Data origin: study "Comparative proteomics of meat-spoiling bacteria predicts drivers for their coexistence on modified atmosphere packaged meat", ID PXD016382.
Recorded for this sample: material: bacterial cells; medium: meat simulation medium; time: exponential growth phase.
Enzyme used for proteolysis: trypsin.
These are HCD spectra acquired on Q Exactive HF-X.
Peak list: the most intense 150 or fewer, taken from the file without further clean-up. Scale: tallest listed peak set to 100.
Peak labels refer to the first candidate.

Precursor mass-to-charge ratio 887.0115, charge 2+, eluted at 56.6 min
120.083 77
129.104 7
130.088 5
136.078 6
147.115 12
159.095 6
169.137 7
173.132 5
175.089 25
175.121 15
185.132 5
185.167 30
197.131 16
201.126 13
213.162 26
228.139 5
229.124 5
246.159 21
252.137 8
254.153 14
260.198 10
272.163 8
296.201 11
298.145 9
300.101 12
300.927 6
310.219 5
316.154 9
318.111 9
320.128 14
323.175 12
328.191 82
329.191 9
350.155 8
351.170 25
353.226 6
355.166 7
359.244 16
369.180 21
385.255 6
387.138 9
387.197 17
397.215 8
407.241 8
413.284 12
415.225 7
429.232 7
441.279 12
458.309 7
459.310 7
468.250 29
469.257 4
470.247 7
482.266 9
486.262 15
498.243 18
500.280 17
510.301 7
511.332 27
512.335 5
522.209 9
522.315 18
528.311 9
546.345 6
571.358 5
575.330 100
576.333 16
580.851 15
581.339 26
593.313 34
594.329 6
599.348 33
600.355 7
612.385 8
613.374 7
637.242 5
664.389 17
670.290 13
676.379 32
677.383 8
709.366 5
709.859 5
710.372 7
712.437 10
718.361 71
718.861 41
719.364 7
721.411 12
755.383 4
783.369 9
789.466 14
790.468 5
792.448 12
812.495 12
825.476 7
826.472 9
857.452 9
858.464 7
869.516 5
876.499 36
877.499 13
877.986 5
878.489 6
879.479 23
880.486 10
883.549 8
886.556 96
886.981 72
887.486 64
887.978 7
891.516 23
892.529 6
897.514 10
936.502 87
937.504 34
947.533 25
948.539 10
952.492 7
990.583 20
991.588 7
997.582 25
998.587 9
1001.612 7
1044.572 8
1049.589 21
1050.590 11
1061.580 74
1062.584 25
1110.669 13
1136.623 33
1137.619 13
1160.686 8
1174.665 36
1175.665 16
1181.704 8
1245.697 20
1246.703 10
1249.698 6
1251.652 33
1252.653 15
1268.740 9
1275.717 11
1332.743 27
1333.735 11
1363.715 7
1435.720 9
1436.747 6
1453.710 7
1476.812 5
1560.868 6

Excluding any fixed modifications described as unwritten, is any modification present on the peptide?
Yes. Modification(s): oxidation on M15.

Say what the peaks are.
y1 at 147.115; y2 at 260.198; y3 at 407.241; y5 at 575.330; y6 at 676.379; y7 at 789.466; y8 at 876.499; y9 at 947.533; y10 at 1061.580; y11 at 1174.665; y12 at 1245.697; y13 at 1332.743; y15 at 1560.868; b2 at 213.162; b3 at 328.191; b4 at 441.279; b5 at 528.311; b6 at 599.348; b7 at 712.437; b8 at 826.472; b9 at 897.514; y1-H2O at 129.104; y1-NH3 at 130.088; y5-CH4SO at 511.332; y8-CH4SO at 812.495; y10-CH4SO at 997.582; y11-CH4SO at 1110.669; y12-CH4SO at 1181.704; y13-CH4SO at 1268.740; b5-H2O at 510.301; b6-H2O at 581.339; a2 at 185.167; a4 at 413.284; a9 at 869.516; internal LSA-H2O at 254.153; internal LSA at 272.163; internal DLS-H2O at 298.145; internal DLS at 316.154; internal VDLS at 415.225; b3 isotope at 329.191; y5-CH4SO isotope at 512.335; y5 isotope at 576.333; b6 isotope at 600.355; y6 isotope at 677.383; y7 isotope at 790.468; y8 isotope at 877.499; y9 isotope at 948.539; y10-CH4SO isotope at 998.587; y10 isotope at 1062.584; y11 isotope at 1175.665; y12 isotope at 1246.703; y13 isotope at 1333.735

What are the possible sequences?
IVDLSAINASLTPAM(ox)IK
Reliability: 90%